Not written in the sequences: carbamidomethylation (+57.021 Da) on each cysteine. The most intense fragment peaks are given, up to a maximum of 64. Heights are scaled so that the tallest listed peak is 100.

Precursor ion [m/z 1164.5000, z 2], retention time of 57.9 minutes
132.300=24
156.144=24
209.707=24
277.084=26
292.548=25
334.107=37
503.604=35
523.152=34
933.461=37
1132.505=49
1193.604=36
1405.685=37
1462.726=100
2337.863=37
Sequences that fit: {"(+42.01)-M(+15.99)M(+15.99)EGLDDGPDFLSEEDRGLK": "90%"}
Chemical formula: C96H150N24O39S2; Precursor error: -3.4 ppm; Bonds covered: 5 of 19; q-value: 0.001; From protein: Sorting nexin-6 (SNX6, Q9UNH7); Location: 1-20; Organism: Homo sapiens; Order taken from the database: M1-G4, L5-D7, P9-D10, F11-L12, S13-K20
Peak annotations:
  933.461 y8
  1193.604 y10 +FL
  1405.685 y12 +PD
  1462.726 y13 +G
  523.152 b4
  1132.505 prec-CH4SO 2+
  277.084 int. M(+15.99)E
  334.107 int. M(+15.99)EG

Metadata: The sample is from Homo sapiens. Recorded for this sample: run type: fraction series; material: kidney cortex biopsy, pooled; fraction: gel slice 14. Proteins were subjected to digestion with trypsin. Instrument = Q Exactive HF.